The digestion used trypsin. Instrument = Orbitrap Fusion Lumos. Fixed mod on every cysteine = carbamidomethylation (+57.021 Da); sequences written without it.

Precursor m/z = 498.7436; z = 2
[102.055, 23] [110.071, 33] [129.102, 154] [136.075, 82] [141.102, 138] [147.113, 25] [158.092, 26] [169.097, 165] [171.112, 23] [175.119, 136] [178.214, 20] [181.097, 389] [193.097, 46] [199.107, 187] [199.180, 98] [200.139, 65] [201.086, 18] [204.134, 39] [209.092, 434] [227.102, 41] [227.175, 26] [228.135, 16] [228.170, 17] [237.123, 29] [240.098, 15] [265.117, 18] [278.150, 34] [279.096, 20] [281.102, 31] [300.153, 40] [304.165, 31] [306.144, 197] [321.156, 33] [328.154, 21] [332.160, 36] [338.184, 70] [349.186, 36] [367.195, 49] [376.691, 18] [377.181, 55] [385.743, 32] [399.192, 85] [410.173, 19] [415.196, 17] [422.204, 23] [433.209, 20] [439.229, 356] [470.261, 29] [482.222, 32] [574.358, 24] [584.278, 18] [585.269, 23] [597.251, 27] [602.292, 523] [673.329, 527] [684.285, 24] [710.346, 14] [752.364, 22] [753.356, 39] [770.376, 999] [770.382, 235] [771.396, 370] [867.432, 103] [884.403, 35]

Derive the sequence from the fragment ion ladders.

For the precursor at m/z 498.7436 in charge state 2+, the neutral mass is 995.473 Da.

The y ions, taken from the C-terminus, build up from water plus a proton (19.018):
y1 175.119: +156.101 = R
y2 338.184: +163.065 = Y
y3 439.229: +101.045 = T
y4 602.292: +163.063 = Y
y5 673.329: +71.037 = A
y6 770.382: +97.053 = P
y7 867.432: +97.050 = P
Difference between MH+ and the last y ion: 129.05 = E

It matches EPPAYTYR, which is 995.471 Da by calculation.

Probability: 99%
Peak labels: 673.329 (y5+); 602.292 (y4+); 209.092 (b2-H2O+); 439.229 (y3+); 770.382 (y6+); 306.144 (b3-H2O+); 199.107 (a2+); 169.097 (int(PA)); 141.102 (int(PA-CO)); 175.119 (y1+); 867.432 (y7+); 136.075 (Imm-Y); 338.184 (y2+); 377.181 (b4-H2O+); 227.102 (b2+); 753.356 (y6-NH3+); 332.160 (int(PAY)); 321.156 (y2-NH3+); 237.123 (int(YT-CO)); 158.092 (y1-NH3+); 102.055 (a1+); 585.269 (y4-NH3+); 422.204 (y3-NH3+); 752.364 (y6-H2O+); 433.209 (int(PAYT)); 376.691 (y6-H2O++); 584.278 (y4-H2O+); 265.117 (int(YT))